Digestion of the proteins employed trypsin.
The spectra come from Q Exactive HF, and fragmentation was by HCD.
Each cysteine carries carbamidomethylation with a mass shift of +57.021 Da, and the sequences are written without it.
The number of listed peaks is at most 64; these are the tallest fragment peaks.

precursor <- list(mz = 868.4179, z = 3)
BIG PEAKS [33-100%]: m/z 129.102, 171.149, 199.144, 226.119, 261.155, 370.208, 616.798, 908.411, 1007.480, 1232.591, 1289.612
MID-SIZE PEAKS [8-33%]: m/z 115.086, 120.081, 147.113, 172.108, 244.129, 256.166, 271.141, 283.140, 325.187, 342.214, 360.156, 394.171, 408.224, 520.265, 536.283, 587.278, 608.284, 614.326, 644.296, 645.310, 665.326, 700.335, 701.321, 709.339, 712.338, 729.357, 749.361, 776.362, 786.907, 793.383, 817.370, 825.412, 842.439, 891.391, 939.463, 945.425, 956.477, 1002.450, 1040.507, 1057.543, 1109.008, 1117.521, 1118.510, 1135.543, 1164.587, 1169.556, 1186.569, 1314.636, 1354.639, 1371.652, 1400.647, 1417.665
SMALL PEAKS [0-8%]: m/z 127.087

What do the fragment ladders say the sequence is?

From precursor m/z 868.4179 and charge 3+, the neutral mass comes to 2602.232 Da.

y ladder, starting at 19.018 for water plus a proton, read from the C-terminus:
y1 147.113: +128.095 = K
y2 261.155: +114.042 = N
y3 408.224: +147.069 = F
y4 536.283: +128.059 = Q
y5 665.326: +129.043 = E
y6 793.383: +128.057 = Q
y7 908.411: +115.028 = D
y8 1007.480: +99.069 = V
y9 1135.543: +128.063 = Q
y10 1232.591: +97.048 = P
y11 1289.612: +57.021 = G
y12 1417.665: +128.053 = Q
Spacing between the final y ion and MH+: 1185.57 = residues left unassigned

From a start of one proton (1.007), the b ions read from the N-terminal end:
b2 199.144: +198.137 = possibly V + V
b3 256.166: +57.022 = G
b4 370.208: +114.042 = N
b6 614.326: +244.118 = a gap that could be F + P, or L/I + M
b7 729.357: +115.031 = D
b8 842.439: +113.082 = L/I
b9 956.477: +114.038 = N
b11 1186.569: +230.092 = a gap that could be E + T, or M + V
b12 1314.636: +128.067 = Q
b13 1371.652: +57.016 = G

Combined: (198.137 Da)GN(244.118 Da)DLN(230.092 Da)QGPQVDQEQFNK. These steps give only the mass of each gap. L = Leu or Ile.

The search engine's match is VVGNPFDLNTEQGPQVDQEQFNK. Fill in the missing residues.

198.137: VV, 198.137 by calculation
244.118: PF, 244.121 by calculation
230.092: TE, 230.090 by calculation
Total: 2602.230 Da calculated, 2602.232 Da from the precursor.

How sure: very high
Peaks accounted for: y7 at 908.411; y10 2+ at 616.798; a2 at 171.149; y8 at 1007.480; y11 at 1289.612; b2 at 199.144; y10 at 1232.591; y1-H2O at 129.102; y2 at 261.155; internal-PQ at 226.119; b4 at 370.208; y3 at 408.224; y11 2+ at 645.310; y6 at 793.383; y5 at 665.326; y9-NH3 at 1118.510; internal-QGP at 283.140; y4 at 536.283; internal-PFD at 360.156; b8 at 842.439; y1 at 147.113; internal-PQV at 325.187; y10-NH3 2+ at 608.284; y12-NH3 at 1400.647; b7 at 729.357; b9 at 956.477; y19 2+ at 1117.521; imm(F) at 120.081; y6-NH3 at 776.362; y9 at 1135.543; b11 at 1186.569; y12-H2O 2+ at 700.335; internal-PFDLN at 587.278; b10-NH3 at 1040.507; b13 at 1371.652; y12 at 1417.665; b11-NH3 at 1169.556; b12 at 1314.636; b9-NH3 at 939.463; y12 2+ at 709.339; internal-VGN at 271.141; b8-NH3 at 825.412; a4 at 342.214; y7-NH3 at 891.391; b6 at 614.326; b3 at 256.166; b13-NH3 at 1354.639; y2-NH3 at 244.129; y19-NH3 2+ at 1109.008